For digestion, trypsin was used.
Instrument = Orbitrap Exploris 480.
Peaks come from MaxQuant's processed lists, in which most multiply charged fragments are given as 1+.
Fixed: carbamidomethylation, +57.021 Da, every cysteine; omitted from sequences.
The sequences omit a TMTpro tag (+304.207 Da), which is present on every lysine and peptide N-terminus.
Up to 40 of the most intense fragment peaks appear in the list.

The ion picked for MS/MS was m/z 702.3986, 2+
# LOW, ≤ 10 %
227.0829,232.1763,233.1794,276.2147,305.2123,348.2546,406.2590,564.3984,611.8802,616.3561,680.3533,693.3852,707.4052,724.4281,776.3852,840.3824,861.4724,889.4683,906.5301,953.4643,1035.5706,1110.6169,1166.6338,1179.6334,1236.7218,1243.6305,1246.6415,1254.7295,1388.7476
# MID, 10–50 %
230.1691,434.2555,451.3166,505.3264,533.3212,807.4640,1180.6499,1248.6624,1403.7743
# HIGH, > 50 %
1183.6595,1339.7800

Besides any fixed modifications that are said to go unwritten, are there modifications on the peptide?
Yes, modified as follows: oxidation on M3.

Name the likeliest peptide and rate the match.
EVM(ox)MAAK
Posterior probability: 0.95

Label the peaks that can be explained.
451.3166 (y1) | 724.4281 (y4) | 434.2555 (b1) | 533.3212 (b2) | 680.3533 (b3) | 953.4643 (b6) | 707.4052 (y4-NH3) | 807.4640 (y5-CH4SO) | 906.5301 (y6-CH4SO) | 616.3561 (b3-CH4SO) | 889.4683 (b6-CH4SO) | 406.2590 (a1) | 505.3264 (a2) | 693.3852 (precursor-H2O++) | 1403.7743 (precursor) | 305.2123 (intact tag)

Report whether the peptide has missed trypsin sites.
None were missed.

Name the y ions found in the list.
y1 and y4.

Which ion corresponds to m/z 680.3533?
You are looking at b3 at m/z 680.3533, which corresponds to the first 3 residues (EVM), charge 1+.

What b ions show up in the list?
b1, b2, b3 and b6.